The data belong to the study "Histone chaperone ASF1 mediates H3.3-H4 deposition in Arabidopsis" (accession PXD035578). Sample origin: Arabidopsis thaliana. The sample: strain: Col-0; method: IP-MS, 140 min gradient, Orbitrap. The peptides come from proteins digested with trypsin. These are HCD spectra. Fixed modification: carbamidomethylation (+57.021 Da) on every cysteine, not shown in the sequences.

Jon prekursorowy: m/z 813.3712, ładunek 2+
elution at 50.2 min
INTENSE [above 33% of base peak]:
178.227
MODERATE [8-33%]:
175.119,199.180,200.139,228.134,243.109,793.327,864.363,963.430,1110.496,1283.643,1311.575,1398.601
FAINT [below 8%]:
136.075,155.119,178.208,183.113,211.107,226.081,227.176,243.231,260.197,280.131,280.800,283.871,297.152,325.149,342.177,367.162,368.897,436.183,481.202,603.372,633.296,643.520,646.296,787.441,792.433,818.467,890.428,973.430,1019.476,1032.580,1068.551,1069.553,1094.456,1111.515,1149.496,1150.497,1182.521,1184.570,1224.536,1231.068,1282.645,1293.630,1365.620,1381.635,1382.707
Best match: NLSSNFVACTNQDR (high)
PTMs: only the fixed ones
Elemental formula: C65H104N22O25S
Share of listed intensity explained: 36%
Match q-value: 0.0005
Specificity: one end was not made by the enzyme
Explained peaks: 175.119 is y(1); 200.139 is a(2); 211.107 is b(2)-NH3; 228.134 is b(2); 297.152 is b(3)-H2O; 436.183 is internal SSNF; 633.296 is y(5); 793.327 is y(6); 864.363 is y(7); 963.430 is y(8); 1110.496 is y(9); 1224.536 is y(10); 1311.575 is y(11); 1398.601 is y(12)